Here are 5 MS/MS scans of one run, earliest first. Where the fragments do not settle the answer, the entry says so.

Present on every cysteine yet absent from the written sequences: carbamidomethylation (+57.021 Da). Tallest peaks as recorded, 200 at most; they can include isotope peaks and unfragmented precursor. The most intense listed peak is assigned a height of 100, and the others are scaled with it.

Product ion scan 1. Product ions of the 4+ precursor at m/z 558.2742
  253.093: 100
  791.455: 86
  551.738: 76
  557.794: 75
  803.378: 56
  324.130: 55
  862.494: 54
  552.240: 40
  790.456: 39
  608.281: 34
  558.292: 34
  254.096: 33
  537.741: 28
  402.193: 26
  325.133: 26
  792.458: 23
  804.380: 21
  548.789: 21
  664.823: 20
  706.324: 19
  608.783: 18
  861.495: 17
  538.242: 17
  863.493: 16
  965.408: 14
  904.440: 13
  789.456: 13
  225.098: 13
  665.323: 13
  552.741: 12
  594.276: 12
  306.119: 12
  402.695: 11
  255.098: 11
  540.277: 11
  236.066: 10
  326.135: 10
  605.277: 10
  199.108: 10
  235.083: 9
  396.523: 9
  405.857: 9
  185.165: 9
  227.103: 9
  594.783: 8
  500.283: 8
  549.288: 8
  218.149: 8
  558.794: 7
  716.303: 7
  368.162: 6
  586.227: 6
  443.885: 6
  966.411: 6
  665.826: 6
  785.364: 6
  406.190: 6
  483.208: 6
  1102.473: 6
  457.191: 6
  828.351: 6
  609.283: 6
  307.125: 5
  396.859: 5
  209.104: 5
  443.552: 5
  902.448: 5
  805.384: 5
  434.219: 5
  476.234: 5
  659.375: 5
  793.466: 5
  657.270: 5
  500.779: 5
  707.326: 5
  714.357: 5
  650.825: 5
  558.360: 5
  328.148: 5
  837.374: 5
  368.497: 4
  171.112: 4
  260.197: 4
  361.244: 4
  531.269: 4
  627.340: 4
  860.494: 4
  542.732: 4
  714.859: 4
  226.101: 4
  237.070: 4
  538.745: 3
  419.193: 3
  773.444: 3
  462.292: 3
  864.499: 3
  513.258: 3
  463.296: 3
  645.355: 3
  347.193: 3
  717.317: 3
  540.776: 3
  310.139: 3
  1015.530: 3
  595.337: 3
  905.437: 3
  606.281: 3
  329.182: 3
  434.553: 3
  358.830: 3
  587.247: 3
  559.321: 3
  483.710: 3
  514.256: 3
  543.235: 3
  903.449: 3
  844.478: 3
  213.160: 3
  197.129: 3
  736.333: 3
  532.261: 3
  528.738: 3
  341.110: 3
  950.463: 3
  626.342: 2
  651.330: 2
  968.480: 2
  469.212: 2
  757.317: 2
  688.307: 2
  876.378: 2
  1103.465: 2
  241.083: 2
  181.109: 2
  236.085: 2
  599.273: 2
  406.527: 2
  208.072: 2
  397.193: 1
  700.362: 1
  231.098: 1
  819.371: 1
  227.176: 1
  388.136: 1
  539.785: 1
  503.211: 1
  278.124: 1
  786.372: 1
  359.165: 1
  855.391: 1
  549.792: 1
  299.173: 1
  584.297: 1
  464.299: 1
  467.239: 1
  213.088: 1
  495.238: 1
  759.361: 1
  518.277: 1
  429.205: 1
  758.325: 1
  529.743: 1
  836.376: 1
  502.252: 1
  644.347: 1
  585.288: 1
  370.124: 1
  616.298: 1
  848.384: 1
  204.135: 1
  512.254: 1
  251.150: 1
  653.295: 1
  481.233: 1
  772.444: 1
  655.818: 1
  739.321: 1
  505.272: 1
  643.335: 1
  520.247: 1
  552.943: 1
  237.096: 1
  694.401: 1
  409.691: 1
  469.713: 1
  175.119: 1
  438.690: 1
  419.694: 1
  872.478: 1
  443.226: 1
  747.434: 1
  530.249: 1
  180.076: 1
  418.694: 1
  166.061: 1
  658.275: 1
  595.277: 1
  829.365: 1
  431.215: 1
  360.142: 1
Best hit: PETEYHAHHILVPTEEEAK
Confidence: very strong
Not ruled out: none
Molecular formula: C99H148N26O33; Bond coverage: 15 of 18
Explained peaks: a2 = 199.11 | y2 = 218.15 | b2 = 227.10 | b3-H2O = 310.14 | b3 = 328.15 | y3-H2O = 329.18 | y3 = 347.19 | int. ETE = 360.14 | b9³⁺ = 368.16 | b9³⁺ isotope = 368.50 | int. EEE-H2O = 370.12 | int. EEE = 388.14 | y7²⁺ = 402.19 | y7²⁺ isotope = 402.70 | b10³⁺ = 405.86 | b10³⁺ isotope = 406.19 | b10³⁺ 2nd isotope = 406.53 | b11³⁺ = 443.55 | b11³⁺ isotope = 443.89 | b4 = 457.19 | y4 = 476.23 | b8²⁺ = 483.21 | b8²⁺ isotope = 483.71 | b9-H2O²⁺ = 542.73 | b9-H2O²⁺ isotope = 543.24 | b9²⁺ = 551.74 | b9²⁺ isotope = 552.24 | b9²⁺ 2nd isotope = 552.74 | b10-H2O²⁺ = 599.27 | y5 = 605.28 | y5 isotope = 606.28 | b10²⁺ = 608.28 | b10²⁺ isotope = 608.78 | b10²⁺ 2nd isotope = 609.28 | b11-H2O²⁺ = 655.82 | int. PTEEEA = 657.27 | int. PTEEEA isotope = 658.28 | b11²⁺ = 664.82 | b11²⁺ isotope = 665.32 | b11²⁺ 2nd isotope = 665.83 | y6 = 706.32 | y6 isotope = 707.33 | b12²⁺ = 714.36 | b12²⁺ isotope = 714.86 | b6 = 757.32 | b6 isotope = 758.33 | y7-H2O = 785.36 | y7-H2O isotope = 786.37 | y7 = 803.38 | y7 isotope = 804.38 | y7 2nd isotope = 805.38 | b7 = 828.35 | y8 = 902.45 | y8 isotope = 903.45 | b8 = 965.41 | b8 isotope = 966.41 | y9 = 1015.53 | b9 = 1102.47

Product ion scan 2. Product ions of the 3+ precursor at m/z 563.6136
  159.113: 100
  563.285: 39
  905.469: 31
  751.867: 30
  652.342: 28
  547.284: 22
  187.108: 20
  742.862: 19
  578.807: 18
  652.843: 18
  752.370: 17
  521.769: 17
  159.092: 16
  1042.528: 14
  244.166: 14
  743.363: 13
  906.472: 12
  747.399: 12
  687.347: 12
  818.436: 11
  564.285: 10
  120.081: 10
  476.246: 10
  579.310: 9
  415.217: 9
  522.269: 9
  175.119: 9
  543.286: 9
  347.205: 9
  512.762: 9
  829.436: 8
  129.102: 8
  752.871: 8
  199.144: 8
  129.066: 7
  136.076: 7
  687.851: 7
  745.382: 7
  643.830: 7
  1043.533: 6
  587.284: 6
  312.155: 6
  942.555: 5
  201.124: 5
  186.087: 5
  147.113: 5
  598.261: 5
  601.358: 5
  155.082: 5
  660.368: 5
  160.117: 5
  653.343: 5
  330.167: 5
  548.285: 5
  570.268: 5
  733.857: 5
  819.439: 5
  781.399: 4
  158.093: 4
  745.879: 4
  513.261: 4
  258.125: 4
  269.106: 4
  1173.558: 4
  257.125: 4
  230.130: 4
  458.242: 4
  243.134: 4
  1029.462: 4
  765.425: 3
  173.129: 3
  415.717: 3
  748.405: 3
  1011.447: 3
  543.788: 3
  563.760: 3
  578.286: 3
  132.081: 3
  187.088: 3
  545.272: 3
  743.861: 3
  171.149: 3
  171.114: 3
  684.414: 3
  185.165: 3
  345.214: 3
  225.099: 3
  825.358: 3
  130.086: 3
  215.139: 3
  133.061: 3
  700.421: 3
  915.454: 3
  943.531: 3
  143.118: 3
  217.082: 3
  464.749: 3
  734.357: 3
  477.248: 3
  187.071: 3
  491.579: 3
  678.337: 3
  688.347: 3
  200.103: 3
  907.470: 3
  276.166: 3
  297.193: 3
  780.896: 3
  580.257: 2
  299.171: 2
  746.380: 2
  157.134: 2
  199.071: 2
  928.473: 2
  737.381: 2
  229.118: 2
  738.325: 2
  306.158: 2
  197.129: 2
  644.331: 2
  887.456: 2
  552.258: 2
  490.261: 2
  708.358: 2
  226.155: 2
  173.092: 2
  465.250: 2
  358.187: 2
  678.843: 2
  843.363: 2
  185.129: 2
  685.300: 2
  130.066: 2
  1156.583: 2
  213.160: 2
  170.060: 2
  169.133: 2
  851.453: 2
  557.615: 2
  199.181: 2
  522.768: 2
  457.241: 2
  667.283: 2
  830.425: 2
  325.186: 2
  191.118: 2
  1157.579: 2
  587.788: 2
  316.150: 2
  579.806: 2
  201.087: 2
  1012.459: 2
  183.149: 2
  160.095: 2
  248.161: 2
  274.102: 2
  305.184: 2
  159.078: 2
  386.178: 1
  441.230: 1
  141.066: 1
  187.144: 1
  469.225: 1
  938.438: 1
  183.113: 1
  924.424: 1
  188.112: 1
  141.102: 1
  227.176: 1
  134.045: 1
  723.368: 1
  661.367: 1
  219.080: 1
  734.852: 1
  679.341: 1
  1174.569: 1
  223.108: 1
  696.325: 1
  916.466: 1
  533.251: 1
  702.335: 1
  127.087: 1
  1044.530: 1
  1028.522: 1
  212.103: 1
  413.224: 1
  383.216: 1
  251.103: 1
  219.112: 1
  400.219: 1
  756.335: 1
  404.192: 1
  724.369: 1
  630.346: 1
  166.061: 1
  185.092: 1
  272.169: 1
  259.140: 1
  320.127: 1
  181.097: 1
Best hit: SVESLMHSASIGE[Methyl]ATR
Confidence: strong
Not ruled out: none
Molecular formula: C69H117N21O26S; Bond coverage: 14 of 15
Explained peaks: int. SA-H2O = 141.07 | int. IG-CO = 143.12 | int. AT-H2O = 155.08 | y1-NH3 = 158.09 | int. SA = 159.08 | a2 = 159.11 | a2 isotope = 160.12 | int. IG = 171.11 | int. AT = 173.09 | int. SL-CO = 173.13 | y1 = 175.12 | int. SL-H2O = 183.11 | b2 = 187.11 | b2 isotope = 188.11 | int. ES-H2O = 199.07 | int. GE[Methyl] = 201.09 | int. SL = 201.12 | int. ES = 217.08 | int. HS = 225.10 | int. VE = 229.12 | y2-NH3 = 259.14 | int. MH = 269.11 | y2 = 276.17 | int. ESL-H2O = 312.16 | b3 = 316.15 | int. ESL = 330.17 | y3 = 347.21 | int. SLMH = 469.23 | y4 = 490.26 | y10-H2O²⁺ = 512.76 | y10-H2O²⁺ isotope = 513.26 | y10²⁺ = 521.77 | y10²⁺ isotope = 522.27 | y10²⁺ 2nd isotope = 522.77 | y5 = 547.28 | y5 isotope = 548.29 | precursor-H2O³⁺ = 557.62 | y11-H2O²⁺ = 578.29 | y11²⁺ = 587.28 | y11²⁺ isotope = 587.79 | y12²⁺ = 643.83 | y12²⁺ isotope = 644.33 | y6 = 660.37 | y6 isotope = 661.37 | y13-H2O²⁺ = 678.34 | y13-H2O²⁺ isotope = 678.84 | y13-H2O²⁺ 2nd isotope = 679.34 | y13²⁺ = 687.35 | y13²⁺ isotope = 687.85 | y13²⁺ 2nd isotope = 688.35 | y14-H2O²⁺ = 742.86 | y14-H2O²⁺ isotope = 743.36 | y14-H2O²⁺ 2nd isotope = 743.86 | y7 = 747.40 | y7 isotope = 748.41 | y14²⁺ = 751.87 | y14²⁺ isotope = 752.37 | y14²⁺ 2nd isotope = 752.87 | y8 = 818.44 | y8 isotope = 819.44 | y9-H2O = 887.46 | y9 = 905.47 | y9 isotope = 906.47 | y9 2nd isotope = 907.47 | b9-H2O = 924.42 | b10-H2O = 1011.45 | b10-H2O isotope = 1012.46 | b10 = 1029.46 | y10 = 1042.53 | y10 isotope = 1043.53 | y10 2nd isotope = 1044.53 | y11 = 1173.56 | y11 isotope = 1174.57

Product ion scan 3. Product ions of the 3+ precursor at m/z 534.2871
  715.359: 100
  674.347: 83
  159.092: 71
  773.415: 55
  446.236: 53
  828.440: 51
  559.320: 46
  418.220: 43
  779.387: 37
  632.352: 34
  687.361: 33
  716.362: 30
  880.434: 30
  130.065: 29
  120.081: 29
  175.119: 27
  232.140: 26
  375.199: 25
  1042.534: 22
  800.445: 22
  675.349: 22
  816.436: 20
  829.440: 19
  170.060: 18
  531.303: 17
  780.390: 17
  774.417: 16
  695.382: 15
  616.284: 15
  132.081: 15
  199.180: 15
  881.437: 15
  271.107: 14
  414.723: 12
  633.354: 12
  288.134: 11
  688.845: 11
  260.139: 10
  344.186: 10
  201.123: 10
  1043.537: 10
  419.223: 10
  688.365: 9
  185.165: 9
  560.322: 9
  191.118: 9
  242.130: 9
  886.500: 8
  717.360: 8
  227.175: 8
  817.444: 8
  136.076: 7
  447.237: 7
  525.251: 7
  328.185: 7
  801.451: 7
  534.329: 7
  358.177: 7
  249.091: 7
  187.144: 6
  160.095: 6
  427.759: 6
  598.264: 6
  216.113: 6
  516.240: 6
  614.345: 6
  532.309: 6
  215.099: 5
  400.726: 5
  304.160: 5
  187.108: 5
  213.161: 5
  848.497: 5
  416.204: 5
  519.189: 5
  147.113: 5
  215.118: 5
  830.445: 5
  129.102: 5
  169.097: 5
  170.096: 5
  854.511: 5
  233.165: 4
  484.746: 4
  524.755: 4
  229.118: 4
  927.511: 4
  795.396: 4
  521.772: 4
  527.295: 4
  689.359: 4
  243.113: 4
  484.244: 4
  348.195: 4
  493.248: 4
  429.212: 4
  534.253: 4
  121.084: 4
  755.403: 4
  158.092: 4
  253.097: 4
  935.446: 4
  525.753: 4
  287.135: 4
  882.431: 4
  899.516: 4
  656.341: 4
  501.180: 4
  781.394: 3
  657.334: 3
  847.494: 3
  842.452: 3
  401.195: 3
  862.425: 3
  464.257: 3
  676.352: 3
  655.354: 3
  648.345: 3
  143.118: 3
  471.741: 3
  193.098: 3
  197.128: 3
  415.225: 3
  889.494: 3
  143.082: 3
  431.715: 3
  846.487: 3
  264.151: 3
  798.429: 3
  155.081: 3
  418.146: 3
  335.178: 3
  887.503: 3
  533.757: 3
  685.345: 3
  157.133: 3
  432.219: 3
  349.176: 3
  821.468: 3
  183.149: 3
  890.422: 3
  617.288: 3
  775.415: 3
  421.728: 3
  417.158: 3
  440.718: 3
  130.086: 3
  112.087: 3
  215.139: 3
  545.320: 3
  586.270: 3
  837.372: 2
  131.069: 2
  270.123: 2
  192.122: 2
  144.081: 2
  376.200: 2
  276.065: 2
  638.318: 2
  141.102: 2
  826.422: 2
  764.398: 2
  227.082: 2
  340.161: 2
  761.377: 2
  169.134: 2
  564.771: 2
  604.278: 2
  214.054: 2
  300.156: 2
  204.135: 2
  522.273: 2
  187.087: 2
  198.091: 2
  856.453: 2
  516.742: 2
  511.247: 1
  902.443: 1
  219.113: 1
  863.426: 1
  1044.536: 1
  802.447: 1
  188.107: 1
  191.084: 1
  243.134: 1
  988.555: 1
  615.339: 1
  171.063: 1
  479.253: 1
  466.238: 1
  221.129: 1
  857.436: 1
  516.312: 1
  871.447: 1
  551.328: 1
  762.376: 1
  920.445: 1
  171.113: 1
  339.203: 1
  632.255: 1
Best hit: SMRPGSVIVDLAAER
Confidence: strong
Not ruled out: none
Molecular formula: C67H117N21O22S; Bond coverage: 9 of 14
Explained peaks: imm. R-NH3 = 112.09 | int. AA = 143.08 | int. PG = 155.08 | y1-NH3 = 158.09 | int. SV-H2O = 169.10 | y1 = 175.12 | int. VI-CO = 185.17 | int. SV = 187.11 | a2 = 191.08 | int. DL-CO = 201.12 | int. VI = 213.16 | int. DL = 229.12 | y2-NH3 = 287.14 | int. DLA = 300.16 | y2 = 304.16 | int. IVD = 328.19 | b7-H2O²⁺ = 349.18 | b7²⁺ = 358.18 | y3 = 375.20 | y3 isotope = 376.20 | b8²⁺ = 414.72 | b8²⁺ isotope = 415.23 | y4-NH3 = 429.21 | y4 = 446.24 | y4 isotope = 447.24 | b9²⁺ = 464.26 | b5-H2O = 511.25 | b10²⁺ = 521.77 | b10²⁺ isotope = 522.27 | y5 = 559.32 | y5 isotope = 560.32 | b6 = 616.28 | b6 isotope = 617.29 | y6-H2O = 656.34 | y6 = 674.35 | y6 isotope = 675.35 | y6 2nd isotope = 676.35 | a7 = 687.36 | a7 isotope = 688.37 | b7 = 715.36 | b7 isotope = 716.36 | b7 2nd isotope = 717.36 | y7-H2O = 755.40 | y7 = 773.42 | y7 isotope = 774.42 | y7 2nd isotope = 775.42 | a8 = 800.45 | a8 isotope = 801.45 | a8 2nd isotope = 802.45 | b8 = 828.44 | b8 isotope = 829.44 | b8 2nd isotope = 830.45 | y8 = 886.50 | y8 isotope = 887.50 | a9 = 899.52 | b9 = 927.51 | b10 = 1042.53 | b10 isotope = 1043.54 | b10 2nd isotope = 1044.54

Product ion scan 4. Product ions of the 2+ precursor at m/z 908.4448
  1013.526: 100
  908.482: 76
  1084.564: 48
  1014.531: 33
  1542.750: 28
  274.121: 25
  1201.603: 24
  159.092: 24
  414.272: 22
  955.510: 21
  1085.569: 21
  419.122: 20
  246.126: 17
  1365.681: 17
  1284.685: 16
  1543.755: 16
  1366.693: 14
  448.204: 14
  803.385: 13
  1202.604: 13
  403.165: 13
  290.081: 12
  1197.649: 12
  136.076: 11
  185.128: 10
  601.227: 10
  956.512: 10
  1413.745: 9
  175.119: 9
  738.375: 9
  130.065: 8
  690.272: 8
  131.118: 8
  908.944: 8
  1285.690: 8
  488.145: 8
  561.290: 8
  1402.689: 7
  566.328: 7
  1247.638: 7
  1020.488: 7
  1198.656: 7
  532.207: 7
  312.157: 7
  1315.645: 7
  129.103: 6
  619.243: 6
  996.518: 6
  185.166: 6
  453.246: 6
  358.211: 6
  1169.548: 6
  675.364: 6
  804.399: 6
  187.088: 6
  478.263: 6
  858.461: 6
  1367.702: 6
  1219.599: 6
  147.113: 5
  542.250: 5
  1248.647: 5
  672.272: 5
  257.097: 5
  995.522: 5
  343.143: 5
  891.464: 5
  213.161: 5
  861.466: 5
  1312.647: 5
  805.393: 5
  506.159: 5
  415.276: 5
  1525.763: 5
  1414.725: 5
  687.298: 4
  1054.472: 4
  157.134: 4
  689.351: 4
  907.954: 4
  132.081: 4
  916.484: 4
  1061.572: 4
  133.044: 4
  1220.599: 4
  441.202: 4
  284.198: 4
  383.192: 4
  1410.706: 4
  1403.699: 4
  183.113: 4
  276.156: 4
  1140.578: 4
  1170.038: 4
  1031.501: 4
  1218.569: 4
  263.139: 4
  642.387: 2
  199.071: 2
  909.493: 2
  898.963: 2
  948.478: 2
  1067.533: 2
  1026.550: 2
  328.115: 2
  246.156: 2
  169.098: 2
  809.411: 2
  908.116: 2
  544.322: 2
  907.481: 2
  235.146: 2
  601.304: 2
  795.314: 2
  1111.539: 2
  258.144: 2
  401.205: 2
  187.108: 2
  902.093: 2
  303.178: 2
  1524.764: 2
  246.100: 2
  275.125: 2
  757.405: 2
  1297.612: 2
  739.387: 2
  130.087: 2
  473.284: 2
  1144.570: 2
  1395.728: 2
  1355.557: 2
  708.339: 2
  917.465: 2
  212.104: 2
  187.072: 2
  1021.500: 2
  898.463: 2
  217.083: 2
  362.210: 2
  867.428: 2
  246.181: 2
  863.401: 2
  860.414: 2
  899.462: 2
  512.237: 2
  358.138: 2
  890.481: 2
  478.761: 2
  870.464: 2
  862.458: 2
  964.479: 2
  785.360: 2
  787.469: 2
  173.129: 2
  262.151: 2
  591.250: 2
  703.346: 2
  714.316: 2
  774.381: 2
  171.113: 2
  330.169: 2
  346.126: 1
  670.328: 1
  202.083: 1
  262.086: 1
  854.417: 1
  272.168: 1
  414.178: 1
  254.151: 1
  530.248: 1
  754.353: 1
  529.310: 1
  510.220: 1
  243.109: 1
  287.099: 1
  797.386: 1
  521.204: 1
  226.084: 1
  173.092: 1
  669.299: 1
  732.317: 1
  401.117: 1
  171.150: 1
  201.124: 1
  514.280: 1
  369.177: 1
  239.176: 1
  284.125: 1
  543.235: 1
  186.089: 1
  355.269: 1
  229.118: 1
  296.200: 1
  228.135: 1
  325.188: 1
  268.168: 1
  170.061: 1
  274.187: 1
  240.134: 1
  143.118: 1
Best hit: unidentified

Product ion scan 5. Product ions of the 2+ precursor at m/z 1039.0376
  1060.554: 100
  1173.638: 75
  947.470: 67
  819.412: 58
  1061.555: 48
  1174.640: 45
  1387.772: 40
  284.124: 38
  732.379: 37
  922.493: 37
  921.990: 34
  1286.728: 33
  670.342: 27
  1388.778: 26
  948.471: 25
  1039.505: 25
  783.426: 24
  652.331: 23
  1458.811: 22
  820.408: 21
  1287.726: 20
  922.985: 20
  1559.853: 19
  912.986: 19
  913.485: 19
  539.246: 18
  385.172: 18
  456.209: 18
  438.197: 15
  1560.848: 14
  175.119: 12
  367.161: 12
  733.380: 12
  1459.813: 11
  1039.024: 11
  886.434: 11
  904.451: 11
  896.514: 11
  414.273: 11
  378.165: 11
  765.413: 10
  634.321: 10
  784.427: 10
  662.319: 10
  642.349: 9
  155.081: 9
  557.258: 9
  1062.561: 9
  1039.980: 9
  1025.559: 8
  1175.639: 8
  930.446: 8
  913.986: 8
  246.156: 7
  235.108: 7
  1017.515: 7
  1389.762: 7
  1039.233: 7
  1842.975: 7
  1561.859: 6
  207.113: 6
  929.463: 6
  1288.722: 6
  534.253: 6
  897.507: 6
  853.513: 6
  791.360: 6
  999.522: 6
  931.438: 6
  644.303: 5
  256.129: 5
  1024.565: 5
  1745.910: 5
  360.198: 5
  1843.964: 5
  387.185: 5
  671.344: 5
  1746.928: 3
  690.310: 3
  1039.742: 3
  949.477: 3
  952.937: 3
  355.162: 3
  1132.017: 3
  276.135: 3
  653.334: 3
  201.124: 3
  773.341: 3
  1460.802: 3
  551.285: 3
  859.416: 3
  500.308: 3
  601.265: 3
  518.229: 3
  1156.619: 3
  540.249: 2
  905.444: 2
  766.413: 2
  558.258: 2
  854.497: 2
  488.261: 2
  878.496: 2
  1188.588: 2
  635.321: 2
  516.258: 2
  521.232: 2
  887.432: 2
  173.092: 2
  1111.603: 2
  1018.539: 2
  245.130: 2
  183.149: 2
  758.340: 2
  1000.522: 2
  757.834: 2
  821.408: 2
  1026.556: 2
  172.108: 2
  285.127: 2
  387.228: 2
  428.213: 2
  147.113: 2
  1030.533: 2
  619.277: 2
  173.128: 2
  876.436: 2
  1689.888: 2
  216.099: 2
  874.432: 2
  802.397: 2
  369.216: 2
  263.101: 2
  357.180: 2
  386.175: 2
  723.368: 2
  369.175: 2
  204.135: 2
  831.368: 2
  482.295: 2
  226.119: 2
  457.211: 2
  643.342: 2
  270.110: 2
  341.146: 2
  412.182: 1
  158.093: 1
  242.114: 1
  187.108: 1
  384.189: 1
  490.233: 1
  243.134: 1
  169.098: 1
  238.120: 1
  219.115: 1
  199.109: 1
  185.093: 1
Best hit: no confident match

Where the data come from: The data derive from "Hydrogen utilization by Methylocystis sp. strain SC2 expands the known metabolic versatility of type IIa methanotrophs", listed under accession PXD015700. The sample material stems from Methylocystis hydrogenophila. Experimental condition: strain: SC2; material: cells. Digestion of the proteins employed trypsin. Mass spectrometer: Q Exactive.